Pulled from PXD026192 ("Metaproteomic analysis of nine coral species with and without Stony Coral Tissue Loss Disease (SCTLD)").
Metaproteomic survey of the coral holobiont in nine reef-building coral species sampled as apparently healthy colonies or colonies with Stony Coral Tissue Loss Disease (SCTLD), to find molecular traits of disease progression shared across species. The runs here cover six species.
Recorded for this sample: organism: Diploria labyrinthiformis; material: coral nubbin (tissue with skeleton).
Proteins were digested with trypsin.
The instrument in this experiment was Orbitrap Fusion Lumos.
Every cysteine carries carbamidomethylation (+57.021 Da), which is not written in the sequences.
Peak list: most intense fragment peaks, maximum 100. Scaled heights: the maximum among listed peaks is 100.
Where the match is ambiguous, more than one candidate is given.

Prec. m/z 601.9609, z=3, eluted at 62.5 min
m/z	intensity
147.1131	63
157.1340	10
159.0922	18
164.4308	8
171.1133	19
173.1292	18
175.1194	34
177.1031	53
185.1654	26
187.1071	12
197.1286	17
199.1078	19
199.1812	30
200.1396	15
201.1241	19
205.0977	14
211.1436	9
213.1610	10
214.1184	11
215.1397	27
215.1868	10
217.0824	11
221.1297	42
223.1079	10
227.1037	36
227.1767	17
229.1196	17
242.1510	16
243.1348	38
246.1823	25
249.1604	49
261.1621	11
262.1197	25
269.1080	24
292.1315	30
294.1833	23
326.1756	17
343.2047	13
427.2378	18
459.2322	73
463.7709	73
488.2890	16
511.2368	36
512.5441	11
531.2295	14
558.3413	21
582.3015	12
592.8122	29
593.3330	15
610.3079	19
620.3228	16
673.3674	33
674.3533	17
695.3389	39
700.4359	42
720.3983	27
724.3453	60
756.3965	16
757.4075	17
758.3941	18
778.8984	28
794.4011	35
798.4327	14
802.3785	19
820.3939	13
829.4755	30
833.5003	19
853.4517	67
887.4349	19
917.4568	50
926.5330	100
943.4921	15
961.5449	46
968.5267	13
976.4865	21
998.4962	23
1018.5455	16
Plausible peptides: {"HMLEVNYPM[Oxidation]DNGIVR": 0.98}
Modified residues: oxidation on M9; Backbone bonds with an ion: 9 of 14; Measured neutral mass: 1802.861 Da
Annotated peaks: y1 175.1194, b2 269.1080, y8²⁺ 459.2322, b4 511.2368, y5 558.3413, b5 610.3079, y6 673.3674, b6 724.3453, y7 820.3939, y8 917.4568